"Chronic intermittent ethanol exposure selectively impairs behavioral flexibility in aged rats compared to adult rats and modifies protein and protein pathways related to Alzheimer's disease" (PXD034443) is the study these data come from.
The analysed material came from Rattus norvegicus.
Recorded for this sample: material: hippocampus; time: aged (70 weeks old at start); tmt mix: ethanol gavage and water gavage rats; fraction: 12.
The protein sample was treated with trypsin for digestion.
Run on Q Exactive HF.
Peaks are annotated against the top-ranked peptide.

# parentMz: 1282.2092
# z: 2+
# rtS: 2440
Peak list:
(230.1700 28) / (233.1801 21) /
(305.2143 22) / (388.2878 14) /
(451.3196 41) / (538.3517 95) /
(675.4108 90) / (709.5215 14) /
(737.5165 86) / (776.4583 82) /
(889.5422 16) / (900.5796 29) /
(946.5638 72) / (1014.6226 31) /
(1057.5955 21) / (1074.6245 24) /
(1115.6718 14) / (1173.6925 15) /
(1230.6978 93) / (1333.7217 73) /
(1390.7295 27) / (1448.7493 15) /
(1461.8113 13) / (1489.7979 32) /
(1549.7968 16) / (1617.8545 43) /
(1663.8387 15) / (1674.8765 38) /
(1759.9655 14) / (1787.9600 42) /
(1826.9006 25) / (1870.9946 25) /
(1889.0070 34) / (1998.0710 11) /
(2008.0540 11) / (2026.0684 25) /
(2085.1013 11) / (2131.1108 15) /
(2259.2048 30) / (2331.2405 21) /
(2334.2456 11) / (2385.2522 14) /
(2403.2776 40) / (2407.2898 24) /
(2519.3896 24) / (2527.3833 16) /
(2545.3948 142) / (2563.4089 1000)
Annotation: 451.3196 (y1), 538.3517 (y2), 675.4108 (y3), 776.4583 (y4), 889.5422 (y5), 946.5638 (y6), 1074.6245 (y7), 1173.6925 (y8), 1333.7217 (y9), 1448.7493 (y10), 1549.7968 (y11), 1663.8387 (y12), 1826.9006 (y13), 737.5165 (b1), 900.5796 (b2), 1014.6226 (b3), 1115.6718 (b4), 1230.6978 (b5), 1390.7295 (b6), 1489.7979 (b7), 1617.8545 (b8), 1674.8765 (b9), 1787.9600 (b10), 1889.0070 (b11), 2026.0684 (b12), 1057.5955 (y7-NH3), 1870.9946 (b11-H2O), 2008.0540 (b12-H2O), 709.5215 (a1), 1759.9655 (a10), 1998.0710 (a12), 2563.4089 (parent), 305.2143 (whole tag)
Likeliest peptide: [TMTpro]-K[TMTpro]YNTDC[Carbamidomethyl]VQGLTHSK[TMTpro] [99%]
Formula: C93[13C]21H186N24[15N]6O33S
Backbone bonds with an ion: 13 of 13
Protein: Sodium/potassium-transporting ATPase subunit alpha-3 (Atp1a3, P06687)
Species: Rattus norvegicus